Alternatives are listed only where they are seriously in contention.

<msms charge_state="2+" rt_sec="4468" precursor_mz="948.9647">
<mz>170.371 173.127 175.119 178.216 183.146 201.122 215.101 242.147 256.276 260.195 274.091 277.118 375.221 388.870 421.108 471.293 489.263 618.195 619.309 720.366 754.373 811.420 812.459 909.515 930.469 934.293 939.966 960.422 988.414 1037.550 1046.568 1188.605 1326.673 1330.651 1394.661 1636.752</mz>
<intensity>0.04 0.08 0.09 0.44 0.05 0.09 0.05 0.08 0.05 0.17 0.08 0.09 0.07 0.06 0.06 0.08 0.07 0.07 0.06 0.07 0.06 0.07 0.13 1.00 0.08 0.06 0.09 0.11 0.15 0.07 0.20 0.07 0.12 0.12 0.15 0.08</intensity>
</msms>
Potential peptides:
- FELSMNEHPPQGEILR 90%
Modified residues: none
Chemical formula: C83H129N23O26S
Precursor mass error: -2.7 ppm
Intensity explained: 47%
Backbone bonds with an ion: 6 of 15
Organism: Homo sapiens
Observed mass: 1895.915 Da
Order not shown by the fragments: F1-E2, S4-E7, P10-L15
Fragment matches: 173.127 is LS-CO internal, 175.119 is y1, 201.122 is LS internal, 277.118 is b2, 754.373 is y13^2, 812.459 is y7, 909.515 is y8, 939.966 is precursor-H2O^2, 960.422 is a8, 988.414 is b8, 1046.568 is y9

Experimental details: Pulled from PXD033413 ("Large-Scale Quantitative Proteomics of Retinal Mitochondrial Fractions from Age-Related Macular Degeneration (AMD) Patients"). Taxon: Homo sapiens. Recorded for this sample: material: retinal pigment epithelium, organelle-enriched fraction; clinical group: early AMD (Minnesota Grading System stage 2). For digestion, trypsin was used. Data acquired on Orbitrap Fusion Lumos.